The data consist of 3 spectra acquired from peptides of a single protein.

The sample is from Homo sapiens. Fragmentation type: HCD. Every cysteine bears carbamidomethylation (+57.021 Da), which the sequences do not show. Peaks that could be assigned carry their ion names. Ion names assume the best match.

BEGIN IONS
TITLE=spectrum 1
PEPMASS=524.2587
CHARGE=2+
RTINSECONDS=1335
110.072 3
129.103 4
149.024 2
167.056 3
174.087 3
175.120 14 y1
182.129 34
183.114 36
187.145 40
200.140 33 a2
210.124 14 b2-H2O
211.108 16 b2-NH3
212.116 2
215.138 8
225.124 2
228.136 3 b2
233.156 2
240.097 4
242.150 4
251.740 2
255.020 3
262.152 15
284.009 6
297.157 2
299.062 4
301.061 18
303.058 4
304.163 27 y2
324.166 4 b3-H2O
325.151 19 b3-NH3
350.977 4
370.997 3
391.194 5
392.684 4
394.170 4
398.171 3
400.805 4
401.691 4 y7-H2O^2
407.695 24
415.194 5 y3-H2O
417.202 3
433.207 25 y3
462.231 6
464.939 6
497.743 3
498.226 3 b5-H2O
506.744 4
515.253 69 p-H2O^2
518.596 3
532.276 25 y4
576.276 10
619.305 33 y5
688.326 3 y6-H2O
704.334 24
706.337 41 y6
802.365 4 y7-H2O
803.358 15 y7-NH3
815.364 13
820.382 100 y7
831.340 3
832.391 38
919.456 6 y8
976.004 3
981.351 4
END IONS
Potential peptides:
1) QVNSSVEER (99%)

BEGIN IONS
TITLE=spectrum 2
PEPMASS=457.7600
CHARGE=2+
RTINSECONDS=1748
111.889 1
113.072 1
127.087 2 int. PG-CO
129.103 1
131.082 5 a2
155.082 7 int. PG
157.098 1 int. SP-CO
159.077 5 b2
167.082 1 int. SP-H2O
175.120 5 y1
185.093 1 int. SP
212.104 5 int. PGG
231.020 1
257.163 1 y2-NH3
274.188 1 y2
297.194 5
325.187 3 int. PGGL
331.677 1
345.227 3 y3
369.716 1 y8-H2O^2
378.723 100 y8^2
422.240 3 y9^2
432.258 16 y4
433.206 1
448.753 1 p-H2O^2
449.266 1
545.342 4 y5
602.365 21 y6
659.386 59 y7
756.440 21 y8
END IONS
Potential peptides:
1) ASPGGLSAVR (99%)

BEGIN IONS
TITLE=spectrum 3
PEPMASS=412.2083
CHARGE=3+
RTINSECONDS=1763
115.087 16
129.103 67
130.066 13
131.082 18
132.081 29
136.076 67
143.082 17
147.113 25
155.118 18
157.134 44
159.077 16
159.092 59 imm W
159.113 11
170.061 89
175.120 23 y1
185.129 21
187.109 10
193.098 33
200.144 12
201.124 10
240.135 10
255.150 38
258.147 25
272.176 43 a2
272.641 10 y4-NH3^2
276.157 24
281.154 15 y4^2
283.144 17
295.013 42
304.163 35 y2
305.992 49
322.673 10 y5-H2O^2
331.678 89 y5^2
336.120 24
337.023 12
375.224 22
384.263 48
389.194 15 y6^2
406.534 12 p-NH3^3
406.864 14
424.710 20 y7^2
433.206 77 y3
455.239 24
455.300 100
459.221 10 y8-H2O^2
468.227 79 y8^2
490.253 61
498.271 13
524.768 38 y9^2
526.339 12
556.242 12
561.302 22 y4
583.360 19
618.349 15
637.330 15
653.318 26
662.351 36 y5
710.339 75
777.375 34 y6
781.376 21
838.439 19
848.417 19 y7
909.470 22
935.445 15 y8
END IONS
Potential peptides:
1) WLSADTKEER (99%)

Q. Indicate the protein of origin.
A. Anillin (ANLN, Q9NQW6).

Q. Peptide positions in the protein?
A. ASPGGLSAVR (926-935), QVNSSVEER (979-987), WLSADTKEER (1086-1095).

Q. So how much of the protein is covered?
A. 3% of the protein: 29 of 1124 residues.